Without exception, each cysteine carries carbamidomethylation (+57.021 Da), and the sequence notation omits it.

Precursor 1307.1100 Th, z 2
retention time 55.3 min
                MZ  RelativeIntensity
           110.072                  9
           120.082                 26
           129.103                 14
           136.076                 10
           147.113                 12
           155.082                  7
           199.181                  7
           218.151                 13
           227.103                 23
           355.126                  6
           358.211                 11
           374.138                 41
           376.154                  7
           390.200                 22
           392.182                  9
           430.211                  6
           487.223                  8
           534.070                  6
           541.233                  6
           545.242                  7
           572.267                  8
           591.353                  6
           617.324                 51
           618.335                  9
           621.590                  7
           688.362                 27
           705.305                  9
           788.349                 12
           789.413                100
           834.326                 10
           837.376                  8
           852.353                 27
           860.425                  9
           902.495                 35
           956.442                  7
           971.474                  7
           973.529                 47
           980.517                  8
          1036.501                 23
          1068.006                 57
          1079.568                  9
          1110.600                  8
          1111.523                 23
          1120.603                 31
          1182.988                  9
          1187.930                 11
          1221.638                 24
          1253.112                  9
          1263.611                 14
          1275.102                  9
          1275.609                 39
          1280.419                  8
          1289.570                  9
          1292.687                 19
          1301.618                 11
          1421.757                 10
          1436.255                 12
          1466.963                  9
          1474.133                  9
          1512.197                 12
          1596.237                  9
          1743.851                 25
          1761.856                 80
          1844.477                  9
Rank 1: IYDSPEM[Oxidation]PENEATFAITAGGIGDAK, 0.99
Mods: oxidation on M7
Elemental formula: C113H173N27O42S
Monoisotopic mass: 2612.1952 Da
Precursor error: +3.9 ppm
Bond coverage: 15 of 24
Precursor neutral mass: 2612.205 Da
Matched peaks:
  147.113 y1+
  218.151 y2+
  390.200 y4+
  617.324 y7+
  688.362 y8+
  789.413 y9+
  902.495 y10+
  973.529 y11+
  1120.603 y12+
  1221.638 y13+
  1292.687 y14+
  1761.856 y18+
  1068.006 y21++
  1111.523 y22++
  392.182 b3+
  705.305 b6+
  852.353 b7+
  129.103 y1-H2O+
  1743.851 y18-H2O+
  788.349 b7-CH4SO+
  834.326 b7-H2O+
  1275.102 precursor-CH4SO++
  227.103 int(PE)
  374.138 int(PEM[Oxidation])
  120.082 immonium F
  136.076 immonium Y

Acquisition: The sample was obtained from Homo sapiens. The protease here was trypsin. Fragmentation = HCD.